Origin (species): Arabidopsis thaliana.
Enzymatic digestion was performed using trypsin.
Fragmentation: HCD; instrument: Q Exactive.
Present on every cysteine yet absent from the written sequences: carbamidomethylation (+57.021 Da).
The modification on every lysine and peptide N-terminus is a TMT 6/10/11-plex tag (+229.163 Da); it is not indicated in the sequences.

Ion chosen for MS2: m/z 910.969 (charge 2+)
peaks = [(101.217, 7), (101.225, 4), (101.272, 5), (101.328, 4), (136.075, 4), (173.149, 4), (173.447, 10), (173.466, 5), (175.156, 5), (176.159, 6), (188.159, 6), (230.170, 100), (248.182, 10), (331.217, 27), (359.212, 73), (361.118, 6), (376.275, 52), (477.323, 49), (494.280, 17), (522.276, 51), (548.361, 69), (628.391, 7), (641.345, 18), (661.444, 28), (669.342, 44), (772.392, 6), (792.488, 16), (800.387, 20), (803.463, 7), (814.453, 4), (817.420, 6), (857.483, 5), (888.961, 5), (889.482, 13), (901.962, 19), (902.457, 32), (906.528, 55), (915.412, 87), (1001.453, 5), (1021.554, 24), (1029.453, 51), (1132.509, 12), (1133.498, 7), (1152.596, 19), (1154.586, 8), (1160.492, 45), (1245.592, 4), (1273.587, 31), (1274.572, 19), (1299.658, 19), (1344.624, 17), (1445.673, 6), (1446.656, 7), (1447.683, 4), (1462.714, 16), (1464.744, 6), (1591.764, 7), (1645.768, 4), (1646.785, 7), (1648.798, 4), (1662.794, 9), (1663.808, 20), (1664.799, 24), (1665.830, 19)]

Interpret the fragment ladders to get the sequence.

At charge 2+, a precursor m/z of 910.969 gives a neutral mass of 1819.923 Da.

y series, read from the C-terminus, starting from water plus a proton (19.018):
y1 376.275: +357.257 = K(+229.16)
y2 477.323: +101.048 = T
y3 548.361: +71.038 = A
y4 661.444: +113.083 = L/I
y5 792.488: +131.044 = M
y6 906.528: +114.040 = N
y7 1021.554: +115.026 = D
y8 1152.596: +131.042 = M
y9 1299.658: +147.062 = F
y10 1462.714: +163.056 = Y
Delta (MH+ - last y): 358.22 = E with the terminal +229.16

b ions in order from the N-terminus, measured from a proton (1.007):
b1 359.212: +358.205 = E with the terminal +229.16
b2 522.276: +163.064 = Y
b3 669.342: +147.066 = F
b4 800.387: +131.045 = M
b5 915.412: +115.025 = D
b6 1029.453: +114.041 = N
b7 1160.492: +131.039 = M
b8 1273.587: +113.095 = L/I
b9 1344.624: +71.037 = A
b10 1445.673: +101.049 = T
Between the last b ion and the whole peptide (MH+ - H2O): 357.25 = K(+229.16)

Calculated mass 1819.925 Da; matched peptide EYFMDNMIATK. These steps cannot tell L from I.

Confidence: secure
Assignments:
136.075 → immonium Y
230.170 → tag ion
331.217 → a1
359.212 → b1
361.118 → internal-MDN
376.275 → y1
477.323 → y2
494.280 → a2
522.276 → b2
548.361 → y3
641.345 → a3
661.444 → y4
669.342 → b3
772.392 → a4
792.488 → y5
800.387 → b4
901.962 → parent-H2O++
902.457 → parent-NH3++
906.528 → y6
915.412 → b5
1001.453 → a6
1021.554 → y7
1029.453 → b6
1152.596 → y8
1160.492 → b7
1245.592 → a8
1273.587 → b8
1299.658 → y9
1344.624 → b9
1445.673 → b10
1462.714 → y10